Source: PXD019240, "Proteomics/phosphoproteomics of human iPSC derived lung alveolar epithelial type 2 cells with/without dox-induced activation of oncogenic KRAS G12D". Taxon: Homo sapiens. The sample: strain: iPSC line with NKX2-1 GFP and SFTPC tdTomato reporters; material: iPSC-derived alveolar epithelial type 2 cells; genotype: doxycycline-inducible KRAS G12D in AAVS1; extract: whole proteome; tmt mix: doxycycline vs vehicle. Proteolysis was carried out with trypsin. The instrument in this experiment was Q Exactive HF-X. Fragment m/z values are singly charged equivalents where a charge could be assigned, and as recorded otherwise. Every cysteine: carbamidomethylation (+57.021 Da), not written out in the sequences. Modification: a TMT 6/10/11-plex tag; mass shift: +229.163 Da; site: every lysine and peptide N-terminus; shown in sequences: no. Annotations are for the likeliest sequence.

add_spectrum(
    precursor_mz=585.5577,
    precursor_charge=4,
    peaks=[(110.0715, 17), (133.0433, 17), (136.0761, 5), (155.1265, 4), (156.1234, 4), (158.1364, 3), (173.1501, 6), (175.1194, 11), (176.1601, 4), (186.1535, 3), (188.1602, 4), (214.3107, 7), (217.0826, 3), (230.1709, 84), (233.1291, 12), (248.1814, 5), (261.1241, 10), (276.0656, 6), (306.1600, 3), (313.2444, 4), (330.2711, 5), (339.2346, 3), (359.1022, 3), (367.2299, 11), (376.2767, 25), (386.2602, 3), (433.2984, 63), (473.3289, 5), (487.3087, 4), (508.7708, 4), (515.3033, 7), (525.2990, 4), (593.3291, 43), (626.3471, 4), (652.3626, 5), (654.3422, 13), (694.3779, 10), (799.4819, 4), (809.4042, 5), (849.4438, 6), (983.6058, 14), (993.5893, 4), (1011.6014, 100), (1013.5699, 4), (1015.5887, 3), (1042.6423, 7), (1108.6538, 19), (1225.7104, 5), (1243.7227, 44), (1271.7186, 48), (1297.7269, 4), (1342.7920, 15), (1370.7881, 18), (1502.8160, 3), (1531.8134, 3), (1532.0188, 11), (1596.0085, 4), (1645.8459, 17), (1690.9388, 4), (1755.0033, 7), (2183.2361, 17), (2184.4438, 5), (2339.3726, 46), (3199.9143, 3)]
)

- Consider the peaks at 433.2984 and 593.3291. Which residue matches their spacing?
  The distance between the peaks is 160.0307, which fits the residue mass of cysteine (C) with carbamidomethylation, 160.0306.

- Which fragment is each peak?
  110.0715 -> imm. H | 133.0433 -> imm. C(cam) | 136.0761 -> imm. Y | 217.0826 -> DT internal | 230.1709 -> intact tag | 233.1291 -> PY-CO internal | 261.1241 -> PY internal | 276.0656 -> CD internal | 339.2346 -> a1 | 367.2299 -> b1 | 376.2767 -> y1 | 433.2984 -> y2 | 487.3087 -> EK internal | 525.2990 -> b3 | 593.3291 -> y3 | 626.3471 -> a4 | 654.3422 -> b4 | 694.3779 -> y4 | 809.4042 -> y5 | 983.6058 -> a5 | 993.5893 -> b5-H2O | 1011.6014 -> b5 | 1108.6538 -> b6 | 1243.7227 -> a7 | 1271.7186 -> b7 | 1342.7920 -> a8 | 1370.7881 -> b8 | 1645.8459 -> b10

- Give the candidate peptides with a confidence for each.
  HTGEKPYVCDTCGK, 99%

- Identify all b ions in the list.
  b1, b3, b4, b5, b6, b7, b8 and b10.

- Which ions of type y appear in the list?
  y1, y2, y3, y4 and y5.